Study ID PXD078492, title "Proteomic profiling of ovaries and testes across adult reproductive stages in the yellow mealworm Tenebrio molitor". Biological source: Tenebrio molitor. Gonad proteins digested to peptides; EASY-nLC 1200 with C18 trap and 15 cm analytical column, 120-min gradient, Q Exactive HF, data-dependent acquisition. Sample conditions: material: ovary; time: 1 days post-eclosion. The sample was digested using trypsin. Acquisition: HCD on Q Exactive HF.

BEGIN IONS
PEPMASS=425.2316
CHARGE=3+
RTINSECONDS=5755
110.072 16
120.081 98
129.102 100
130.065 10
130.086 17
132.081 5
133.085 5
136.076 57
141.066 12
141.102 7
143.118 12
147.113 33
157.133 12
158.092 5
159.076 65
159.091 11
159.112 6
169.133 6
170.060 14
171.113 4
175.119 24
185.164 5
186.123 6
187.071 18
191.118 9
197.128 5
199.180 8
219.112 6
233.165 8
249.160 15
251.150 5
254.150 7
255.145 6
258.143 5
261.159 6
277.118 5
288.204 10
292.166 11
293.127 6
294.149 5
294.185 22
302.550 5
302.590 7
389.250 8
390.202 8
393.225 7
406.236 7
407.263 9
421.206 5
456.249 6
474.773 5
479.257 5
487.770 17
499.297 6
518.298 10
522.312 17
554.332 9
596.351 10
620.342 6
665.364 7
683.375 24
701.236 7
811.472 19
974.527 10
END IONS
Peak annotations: 147.11 -> y1; 294.19 -> y2; 407.26 -> y3; 554.33 -> y4; 683.38 -> y5; 811.47 -> y6; 406.24 -> y6++; 974.53 -> y7; 487.77 -> y7++; 187.07 -> b2; 129.10 -> y1-H2O; 130.09 -> y1-NH3; 665.36 -> y5-H2O; 479.26 -> y7-NH3++; 159.08 -> a2; 233.17 -> FL-CO internal; 258.14 -> KE internal; 261.16 -> FL internal; 277.12 -> EF internal; 292.17 -> YK internal; 390.20 -> EFL internal; 421.21 -> YKE internal; 518.30 -> KEFL internal; 120.08 -> imm F; 136.08 -> imm Y
Match: DAIYKEFLFK (99%)
Chemical formula: C63H92N12O16 | Precursor mass error: -1.9 ppm | Intensity explained: 64% | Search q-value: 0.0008 | Source protein: Probable methylcrotonoyl-CoA carboxylase beta chain, mitochondrial (GEV33_008766, A0A8J6LAB0) | Species: Tenebrio molitor | Precursor neutral mass: 1272.673 Da